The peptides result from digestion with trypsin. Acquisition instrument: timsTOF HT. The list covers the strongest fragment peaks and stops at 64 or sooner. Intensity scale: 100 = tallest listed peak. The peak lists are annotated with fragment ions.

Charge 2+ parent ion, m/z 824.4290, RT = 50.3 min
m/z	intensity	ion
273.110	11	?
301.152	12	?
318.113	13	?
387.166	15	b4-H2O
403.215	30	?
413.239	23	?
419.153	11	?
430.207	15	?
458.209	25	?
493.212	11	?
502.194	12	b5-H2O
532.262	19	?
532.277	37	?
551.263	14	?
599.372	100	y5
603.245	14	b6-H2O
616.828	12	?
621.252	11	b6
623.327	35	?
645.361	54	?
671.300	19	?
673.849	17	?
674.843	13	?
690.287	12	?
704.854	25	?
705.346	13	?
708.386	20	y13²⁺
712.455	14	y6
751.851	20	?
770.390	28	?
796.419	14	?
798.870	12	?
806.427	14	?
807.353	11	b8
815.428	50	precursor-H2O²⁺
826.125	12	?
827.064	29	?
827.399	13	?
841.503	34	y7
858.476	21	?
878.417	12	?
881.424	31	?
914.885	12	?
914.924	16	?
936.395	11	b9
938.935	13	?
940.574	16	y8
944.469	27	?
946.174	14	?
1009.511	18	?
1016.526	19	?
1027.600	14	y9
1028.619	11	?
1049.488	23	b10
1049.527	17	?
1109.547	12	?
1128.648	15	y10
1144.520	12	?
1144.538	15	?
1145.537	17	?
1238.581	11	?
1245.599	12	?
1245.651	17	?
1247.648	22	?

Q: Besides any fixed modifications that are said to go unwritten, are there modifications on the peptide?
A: No modification to report.

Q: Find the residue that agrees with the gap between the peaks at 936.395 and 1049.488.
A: A residue mass of 113.084, that of leucine or isoleucine (L/I), matches the observed gap of 113.093.

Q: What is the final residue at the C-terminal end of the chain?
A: Lysine, i.e. K.

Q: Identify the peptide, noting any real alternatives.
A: TMTADTSVEIPEIIK
Confidence in the match: 99%

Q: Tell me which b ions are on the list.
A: b6, b8, b9 and b10.

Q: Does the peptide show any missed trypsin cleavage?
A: None were missed.

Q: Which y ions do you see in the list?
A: y5, y6, y7, y8, y9, y10 and y13.